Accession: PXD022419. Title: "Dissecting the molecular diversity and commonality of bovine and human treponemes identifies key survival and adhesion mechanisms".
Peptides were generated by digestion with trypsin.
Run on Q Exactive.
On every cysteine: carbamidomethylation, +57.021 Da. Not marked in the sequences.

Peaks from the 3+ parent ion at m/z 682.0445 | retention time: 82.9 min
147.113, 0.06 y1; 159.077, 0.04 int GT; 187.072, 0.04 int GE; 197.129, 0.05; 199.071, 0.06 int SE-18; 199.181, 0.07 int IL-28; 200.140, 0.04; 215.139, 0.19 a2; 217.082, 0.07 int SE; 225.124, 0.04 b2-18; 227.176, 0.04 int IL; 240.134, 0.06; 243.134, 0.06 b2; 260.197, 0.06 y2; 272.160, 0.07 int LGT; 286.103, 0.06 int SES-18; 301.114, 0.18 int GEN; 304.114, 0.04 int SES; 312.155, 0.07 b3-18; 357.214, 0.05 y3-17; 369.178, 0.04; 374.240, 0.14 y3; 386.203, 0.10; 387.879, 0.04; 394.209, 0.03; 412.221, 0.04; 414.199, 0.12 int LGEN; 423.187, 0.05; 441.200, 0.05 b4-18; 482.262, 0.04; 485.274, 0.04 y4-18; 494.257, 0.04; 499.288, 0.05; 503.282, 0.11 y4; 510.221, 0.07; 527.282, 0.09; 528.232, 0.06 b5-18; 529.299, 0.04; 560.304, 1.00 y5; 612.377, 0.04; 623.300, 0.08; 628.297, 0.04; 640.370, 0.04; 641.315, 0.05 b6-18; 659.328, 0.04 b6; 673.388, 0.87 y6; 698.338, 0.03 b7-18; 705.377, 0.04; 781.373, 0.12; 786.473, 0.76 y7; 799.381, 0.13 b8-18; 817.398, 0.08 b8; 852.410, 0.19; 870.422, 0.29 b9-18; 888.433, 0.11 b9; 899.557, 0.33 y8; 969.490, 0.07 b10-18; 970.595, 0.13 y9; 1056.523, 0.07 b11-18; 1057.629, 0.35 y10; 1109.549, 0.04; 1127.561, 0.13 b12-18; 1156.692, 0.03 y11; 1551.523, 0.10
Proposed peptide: ELSESLGTAVSAILLGENIK
Match probability: 0.99
Calculated mass: 2043.1100 Da | Precursor error: +0.8 ppm | Matched intensity: 81% | Bond coverage: 14 of 19 | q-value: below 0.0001 | Order taken from the database: E1-L2, S3-L6, G7-T8